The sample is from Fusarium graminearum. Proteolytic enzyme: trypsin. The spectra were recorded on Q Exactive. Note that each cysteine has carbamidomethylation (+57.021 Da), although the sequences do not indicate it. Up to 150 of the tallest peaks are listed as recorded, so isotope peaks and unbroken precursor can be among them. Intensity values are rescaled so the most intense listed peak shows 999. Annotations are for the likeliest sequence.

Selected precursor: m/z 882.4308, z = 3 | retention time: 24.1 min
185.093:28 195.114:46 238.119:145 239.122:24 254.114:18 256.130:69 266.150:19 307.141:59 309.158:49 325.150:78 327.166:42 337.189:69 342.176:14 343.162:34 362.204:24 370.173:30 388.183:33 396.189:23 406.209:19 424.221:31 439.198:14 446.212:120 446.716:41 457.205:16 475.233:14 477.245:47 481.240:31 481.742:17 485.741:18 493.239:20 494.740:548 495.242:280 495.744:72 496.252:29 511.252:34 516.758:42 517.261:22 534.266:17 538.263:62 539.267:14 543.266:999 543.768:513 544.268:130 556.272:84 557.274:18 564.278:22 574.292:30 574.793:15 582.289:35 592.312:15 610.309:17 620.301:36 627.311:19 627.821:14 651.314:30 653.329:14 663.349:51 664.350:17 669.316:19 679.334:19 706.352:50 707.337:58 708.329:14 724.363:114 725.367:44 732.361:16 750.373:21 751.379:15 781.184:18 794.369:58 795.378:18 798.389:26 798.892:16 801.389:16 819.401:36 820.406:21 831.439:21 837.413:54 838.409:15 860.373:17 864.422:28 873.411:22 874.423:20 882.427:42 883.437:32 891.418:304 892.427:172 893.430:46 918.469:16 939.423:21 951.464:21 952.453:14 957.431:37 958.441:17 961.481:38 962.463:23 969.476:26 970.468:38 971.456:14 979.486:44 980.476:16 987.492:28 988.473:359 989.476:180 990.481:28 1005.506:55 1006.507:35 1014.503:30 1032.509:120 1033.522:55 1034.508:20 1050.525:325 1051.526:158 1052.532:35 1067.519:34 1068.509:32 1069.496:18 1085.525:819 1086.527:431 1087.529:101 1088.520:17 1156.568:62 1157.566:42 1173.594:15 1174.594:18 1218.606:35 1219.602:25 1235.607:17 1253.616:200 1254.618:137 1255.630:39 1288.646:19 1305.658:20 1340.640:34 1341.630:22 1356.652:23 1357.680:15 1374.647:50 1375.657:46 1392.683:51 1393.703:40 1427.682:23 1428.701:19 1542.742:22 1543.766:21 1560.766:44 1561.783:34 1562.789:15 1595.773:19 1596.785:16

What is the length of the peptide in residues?
Peptide length = 31 residues.

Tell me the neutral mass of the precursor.
Result 2644.271 Da; calc: (m/z − 1.00728) × 3.

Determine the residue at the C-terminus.
K, lysine.

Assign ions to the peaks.
  543.266 y12++
  1085.525 y12
  494.740 y11++
  543.768 y12++ isotope
  1086.527 y12 isotope
  988.473 y11
  1050.525 b13
  891.418 y10
  495.242 y11++ isotope
  1253.616 y14
  989.476 y11 isotope
  892.427 y10 isotope
  1051.526 b13 isotope
  238.119 internal-SPA-H2O
  1254.618 y14 isotope
  544.268 y12++ 2nd isotope
  446.212 y10++
  1032.509 b13-H2O
  724.363 b9
  1087.529 y12 2nd isotope
  556.272 b7
  495.744 y11++ 2nd isotope
  337.189 internal-PAPA
  256.130 internal-SPA
  538.263 b7-H2O
  1156.568 y13
  707.337 y8
  794.369 y9
  1033.522 b13-H2O isotope
  1392.683 b17
  706.352 b9-H2O
  195.114 internal-PP
  893.430 y10 2nd isotope
  1560.766 b19
  979.486 b12
  725.367 b9 isotope
  327.166 internal-APAS
  1157.566 y13 isotope
  446.716 y10++ isotope
  1255.630 y14 2nd isotope
  970.468 y11-H2O
  620.301 y7
  1052.532 b13 2nd isotope
  1218.606 b15
  1340.640 y15
  343.162 internal-PASS
  511.252 internal-PASSPA
  1067.519 y12-H2O
  388.183 b5
  1068.509 y12-NH3
  424.221 internal-PAPAS
  370.173 b5-H2O
  185.093 internal-SP
  990.481 y11 2nd isotope
  798.389 y18++
  1219.602 b15 isotope
  362.204 y4
  239.122 internal-SPA-H2O isotope
  1427.682 y16
  1542.742 b19-H2O
  873.411 y10-H2O
  1305.658 b16
  627.311 y14++
  266.150 internal-PAP
  1595.773 y18
  485.741 y11-H2O++
  795.378 y9 isotope
  557.274 b7 isotope
  534.266 y12-H2O++
  1235.607 y14-H2O
  801.389 y28+++
  798.892 y18++ isotope
  1596.785 y18 isotope
  952.453 y22-H2O++
  539.267 b7-H2O isotope
  653.329 b8
  971.456 y11-NH3

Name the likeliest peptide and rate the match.
VGSGSPAPAPASAPASSPAPPPSSSGNSGAK
Assignment confidence: high, 99%